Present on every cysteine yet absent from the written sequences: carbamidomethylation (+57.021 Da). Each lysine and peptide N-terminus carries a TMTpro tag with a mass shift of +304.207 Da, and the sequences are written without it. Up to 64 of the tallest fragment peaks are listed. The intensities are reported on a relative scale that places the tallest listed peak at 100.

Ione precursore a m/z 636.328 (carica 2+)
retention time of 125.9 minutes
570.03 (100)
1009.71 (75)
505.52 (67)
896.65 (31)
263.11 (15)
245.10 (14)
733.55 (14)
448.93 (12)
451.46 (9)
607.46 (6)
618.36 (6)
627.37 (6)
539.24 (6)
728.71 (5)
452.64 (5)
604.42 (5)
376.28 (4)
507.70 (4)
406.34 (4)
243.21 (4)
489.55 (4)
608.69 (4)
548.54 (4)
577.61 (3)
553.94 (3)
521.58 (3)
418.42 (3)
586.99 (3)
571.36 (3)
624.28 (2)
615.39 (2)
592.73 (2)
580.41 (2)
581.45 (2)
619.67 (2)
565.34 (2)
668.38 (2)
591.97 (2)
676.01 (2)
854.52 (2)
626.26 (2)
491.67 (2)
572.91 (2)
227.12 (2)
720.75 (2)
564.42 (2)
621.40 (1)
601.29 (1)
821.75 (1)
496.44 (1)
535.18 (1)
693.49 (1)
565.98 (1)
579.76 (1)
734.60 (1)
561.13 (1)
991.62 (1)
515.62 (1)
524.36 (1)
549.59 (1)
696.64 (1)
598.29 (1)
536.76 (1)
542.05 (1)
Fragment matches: 263.11 -> y2; 376.28 -> y3; 539.24 -> y4; 668.38 -> y5; 418.42 -> b1; 604.42 -> b2; 733.55 -> b3; 896.65 -> b4; 1009.71 -> b5; 245.10 -> y2-H2O; 627.37 -> p-H2O++; 734.60 -> b3 isotope
Rank 1: LWEYIED (very high, 98%)
PTMs: only the fixed ones
Explained intensity: 37%
Bond coverage: 5 of 6
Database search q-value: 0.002
From protein: E3 ubiquitin-protein ligase ARIH1 (Arih1, Q9Z1K5)
Taxon: Mus musculus
Measured neutral mass: 1270.641 Da
Residues whose order the peaks leave open: E6-D7

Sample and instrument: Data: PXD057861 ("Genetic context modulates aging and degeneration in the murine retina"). Sample from Mus musculus. Experimental condition: material: retina; mixed conditions: nine mouse strains at 4, 12 and 18 months, both sexes, plus pooled carrier channel. Digestion protease: trypsin. Note that the data were acquired on Orbitrap Eclipse with CID fragmentation. MS2 resolution: low (0.5 m/z tolerance).